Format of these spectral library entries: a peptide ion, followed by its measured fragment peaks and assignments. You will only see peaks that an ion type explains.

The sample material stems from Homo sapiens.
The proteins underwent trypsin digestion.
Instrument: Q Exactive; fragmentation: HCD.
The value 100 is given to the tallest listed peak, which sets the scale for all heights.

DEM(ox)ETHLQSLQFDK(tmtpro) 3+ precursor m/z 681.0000
101.071	34	imm Q
102.055	11	imm E
110.072	39	imm H
120.081	65	imm F
173.128	22	int(SL-CO)
201.123	9	int(SL)
216.097	7	int(QS)
217.082	27	a2
239.113	8	int(TH)
242.150	7	int(LQ)
245.077	16	b2
251.150	8	int(HL)
259.075	5	int(EM(ox)-H2O)
277.085	6	int(EM(ox))
305.214	31	cleaved tag
352.197	5	int(THL)
379.209	5	int(HLQ)
392.112	7	b3
412.237	7	y4-H2O(2+)
451.320	100	y1
566.346	69	y2
695.261	9	b6-CH4SO
713.415	48	y3
731.265	8	a6
741.250	11	b6-H2O
759.262	13	b6
808.348	14	b7-CH4SO
824.447	12	y4-NH3
841.474	10	y4
844.349	6	a7
872.344	13	b7
936.407	7	b8-CH4SO
1000.404	12	b8
1069.425	13	b9-H2O
1087.433	7	b9
Chance of being right: 0.99